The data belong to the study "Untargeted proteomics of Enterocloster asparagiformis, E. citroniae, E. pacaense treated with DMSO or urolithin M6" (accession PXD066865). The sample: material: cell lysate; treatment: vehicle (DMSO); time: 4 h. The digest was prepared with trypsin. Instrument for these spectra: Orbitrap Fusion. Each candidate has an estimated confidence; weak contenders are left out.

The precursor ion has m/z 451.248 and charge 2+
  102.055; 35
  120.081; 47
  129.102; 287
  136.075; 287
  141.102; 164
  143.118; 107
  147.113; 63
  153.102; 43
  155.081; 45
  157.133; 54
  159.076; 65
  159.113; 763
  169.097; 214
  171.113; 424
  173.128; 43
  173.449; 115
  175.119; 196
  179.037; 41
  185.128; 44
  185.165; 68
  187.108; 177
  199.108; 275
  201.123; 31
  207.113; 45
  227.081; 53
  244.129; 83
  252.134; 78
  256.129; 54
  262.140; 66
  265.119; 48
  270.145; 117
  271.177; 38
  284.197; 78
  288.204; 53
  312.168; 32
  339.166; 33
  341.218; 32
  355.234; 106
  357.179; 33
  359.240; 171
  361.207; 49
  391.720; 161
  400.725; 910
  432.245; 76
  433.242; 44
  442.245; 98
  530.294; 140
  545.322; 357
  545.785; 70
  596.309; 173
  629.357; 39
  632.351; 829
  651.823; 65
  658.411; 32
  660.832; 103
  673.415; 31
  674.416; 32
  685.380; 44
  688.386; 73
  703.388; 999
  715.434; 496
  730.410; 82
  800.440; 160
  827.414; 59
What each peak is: 175.119 [y1 +R]; 288.204 [y2 +L]; 359.240 [y3 +A]; 545.322 [y4 +W]; 632.351 [y5 +S]; 703.388 [y6 +A]; 800.440 [y7 +P]; 400.725 [y7++]; 199.108 [b2 +TP]; 270.145 [b3 +A]; 357.179 [b4 +S]; 271.177 [y2-NH3]; 685.380 [y6-H2O]; 391.720 [y7-H2O++]; 252.134 [b3-H2O]; 339.166 [b4-H2O]; 171.113 [a2]; 442.245 [parent-H2O++]; 141.102 [int PA-CO]; 157.133 [int AL-CO]; 159.076 [int AS]; 169.097 [int PA]; 185.128 [int AL]; 256.129 [int PAS]
First choice: TPASWALR
How sure: high, 99%
Also possible: none
Mods: none | Molecular formula: C41H64N12O11 | Calculated mass: 900.4818 Da | Intensity explained: 57% | Precursor neutral mass: 900.481 Da
Likely also present: SVGLIAVDK/2 at m/z 451.27, with 147.113 [y1]; 187.108 [b2]; 244.129 [b3]; 262.140 [y2]; 361.207 [y3]; 432.245 [y4]; 658.411 [y6]; 715.434 [y7]